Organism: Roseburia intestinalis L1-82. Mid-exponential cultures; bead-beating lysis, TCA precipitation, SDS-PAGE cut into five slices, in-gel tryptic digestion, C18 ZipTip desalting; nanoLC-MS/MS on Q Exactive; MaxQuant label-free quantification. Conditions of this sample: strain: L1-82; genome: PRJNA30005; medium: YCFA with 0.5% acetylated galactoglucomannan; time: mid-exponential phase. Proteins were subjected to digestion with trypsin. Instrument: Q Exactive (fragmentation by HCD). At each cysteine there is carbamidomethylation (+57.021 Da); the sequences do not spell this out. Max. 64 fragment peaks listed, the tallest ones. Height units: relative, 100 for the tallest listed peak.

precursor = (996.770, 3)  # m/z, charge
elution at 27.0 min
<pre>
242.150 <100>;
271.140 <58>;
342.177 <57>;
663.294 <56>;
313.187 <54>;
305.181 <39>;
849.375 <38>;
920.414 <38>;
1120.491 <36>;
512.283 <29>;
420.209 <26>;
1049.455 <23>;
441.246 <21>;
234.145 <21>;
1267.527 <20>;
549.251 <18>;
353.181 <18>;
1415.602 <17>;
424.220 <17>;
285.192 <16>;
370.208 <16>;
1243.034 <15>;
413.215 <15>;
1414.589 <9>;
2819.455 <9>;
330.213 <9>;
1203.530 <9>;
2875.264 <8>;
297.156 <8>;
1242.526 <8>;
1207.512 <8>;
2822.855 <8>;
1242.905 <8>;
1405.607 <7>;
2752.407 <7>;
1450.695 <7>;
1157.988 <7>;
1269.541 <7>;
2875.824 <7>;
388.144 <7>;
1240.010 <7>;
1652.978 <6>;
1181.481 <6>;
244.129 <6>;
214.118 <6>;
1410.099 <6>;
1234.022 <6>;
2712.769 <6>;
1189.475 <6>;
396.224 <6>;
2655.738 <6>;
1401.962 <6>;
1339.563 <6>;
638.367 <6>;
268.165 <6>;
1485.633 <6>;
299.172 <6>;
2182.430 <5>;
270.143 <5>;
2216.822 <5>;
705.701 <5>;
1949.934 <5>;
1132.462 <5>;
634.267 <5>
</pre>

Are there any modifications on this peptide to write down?
Yes, this peptide carries oxidation on M14 and oxidation on M18.

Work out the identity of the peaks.
234.145 y2+
305.181 y3+
420.209 y4+
549.251 y5+
663.294 y6+
849.375 y7+
920.414 y8+
1049.455 y9+
1120.491 y10+
1267.527 y11+
634.267 y11++
1414.589 y12+
1485.633 y13+
1132.462 y20++
1189.475 y21++
242.150 b3+
313.187 b4+
441.246 b5+
512.283 b6+
1203.530 y11-CH4SO+
424.220 b5-NH3+
285.192 a4+
214.118 internal-VN
244.129 internal-KD
271.140 internal-AAQ
299.172 internal-QAV
342.177 internal-AAQA
370.208 internal-VAAQ
388.144 internal-NSDA
413.215 internal-QAVN

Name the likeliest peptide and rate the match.
AVAAQAVNSDAKDM[Oxidation]DAFM[Oxidation]AEAWNEDASK
Estimated confidence: 0.99

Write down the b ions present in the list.
b3, b4, b5 and b6.

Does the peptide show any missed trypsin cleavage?
Missed cleavage count: 1; located after K12.

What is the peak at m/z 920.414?
m/z 920.414 is y8+: the last 8 residues (AWNEDASK), charge 1+.

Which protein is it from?
Elongation factor Ts (tsf, C7GBS4), residues 95 to 122.